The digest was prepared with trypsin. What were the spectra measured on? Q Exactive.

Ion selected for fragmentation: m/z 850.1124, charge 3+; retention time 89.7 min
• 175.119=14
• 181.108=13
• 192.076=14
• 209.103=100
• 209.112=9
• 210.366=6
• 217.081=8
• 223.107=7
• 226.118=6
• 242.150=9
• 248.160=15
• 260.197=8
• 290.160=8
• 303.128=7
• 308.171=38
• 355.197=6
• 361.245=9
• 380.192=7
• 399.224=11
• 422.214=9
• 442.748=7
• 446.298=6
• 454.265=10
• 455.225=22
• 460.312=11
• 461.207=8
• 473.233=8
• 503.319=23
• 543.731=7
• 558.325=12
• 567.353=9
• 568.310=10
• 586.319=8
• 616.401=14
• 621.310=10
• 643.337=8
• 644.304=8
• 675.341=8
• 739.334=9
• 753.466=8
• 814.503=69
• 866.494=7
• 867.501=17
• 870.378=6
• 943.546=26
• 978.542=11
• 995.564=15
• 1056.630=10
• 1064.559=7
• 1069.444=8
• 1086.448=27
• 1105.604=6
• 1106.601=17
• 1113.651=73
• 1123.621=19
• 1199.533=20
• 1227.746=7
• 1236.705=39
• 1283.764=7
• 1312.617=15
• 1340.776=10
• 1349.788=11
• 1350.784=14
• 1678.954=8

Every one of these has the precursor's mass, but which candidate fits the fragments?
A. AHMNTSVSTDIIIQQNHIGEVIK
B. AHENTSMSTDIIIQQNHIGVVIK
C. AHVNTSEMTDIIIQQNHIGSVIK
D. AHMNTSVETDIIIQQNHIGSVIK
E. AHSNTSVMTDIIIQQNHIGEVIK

Answer C: AHVNTSEMTDIIIQQNHIGSVIK. The b and y ion matches total 2 for A, 2 for B, 20 for C, 17 for D and 2 for E.

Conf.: 0.99
Peak annotations:
a2: 181.108
b2: 209.103
internal SE: 217.081
internal IQ: 242.150
y2: 260.197
b3-18: 290.160
internal NTS: 303.128
b3: 308.171
b4: 422.214
y4: 446.298
internal MTDI: 461.207
y5: 503.319
b10(2+): 543.731
y6: 616.401
b7: 739.334
y7: 753.466
y8: 867.501
b8: 870.378
y9-17: 978.542
y9: 995.564
b10: 1086.448
y10-18: 1105.604
y10-17: 1106.601
y10: 1123.621
b11: 1199.533
y11: 1236.705
b12: 1312.617
y12: 1349.788
y12 isotope: 1350.784
y15: 1678.954